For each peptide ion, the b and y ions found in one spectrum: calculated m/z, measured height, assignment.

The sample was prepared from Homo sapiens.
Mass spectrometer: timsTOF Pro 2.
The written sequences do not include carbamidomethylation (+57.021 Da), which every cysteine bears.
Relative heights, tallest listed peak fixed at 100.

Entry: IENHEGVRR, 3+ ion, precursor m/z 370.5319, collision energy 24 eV
(331.220; 20) "y2"
(377.209; 61) "y6^2+"
(390.188; 6) "b7^2+"
(430.288; 22) "y3"
(434.231; 29) "y7^2+"
(487.310; 27) "y4"
(498.752; 100) "y8^2+"
(616.353; 7) "y5"

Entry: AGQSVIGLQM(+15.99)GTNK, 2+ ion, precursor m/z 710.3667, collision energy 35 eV
(257.124; 31) "b3"
(344.156; 72) "b4"
(362.203; 26) "y3"
(419.225; 50) "y4"
(443.225; 100) "b5"
(556.309; 10) "b6"
(566.260; 65) "y5"
(613.330; 39) "b7"
(694.319; 57) "y6"
(726.414; 13) "b8"
(807.403; 12) "y7"
(854.473; 51) "b9"
(864.424; 82) "y8"
(977.508; 83) "y9"
(1001.508; 10) "b10"
(1076.577; 66) "y10"
(1159.578; 38) "b12"
(1163.609; 28) "y11"

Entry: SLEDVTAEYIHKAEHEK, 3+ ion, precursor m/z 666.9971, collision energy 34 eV
(330.166; 12) "b3"
(413.214; 16) "y3"
(439.728; 41) "y7^2+"
(445.193; 42) "b4"
(542.257; 55) "y4"
(577.801; 44) "y9^2+"
(613.294; 20) "y5"
(642.323; 76) "y10^2+"
(677.841; 52) "y11^2+"
(716.346; 37) "b7"
(728.365; 89) "y12^2+"
(729.367; 63) "b13^2+"
(741.389; 22) "y6"
(777.899; 11) "y13^2+"
(835.413; 37) "y14^2+"
(862.418; 24) "b15^2+"
(878.448; 39) "y7"
(899.934; 100) "y15^2+"
(991.532; 20) "y8"
(1154.595; 11) "y9"
(1283.638; 19) "y10"
(1354.675; 24) "y11"
(1455.723; 22) "y12"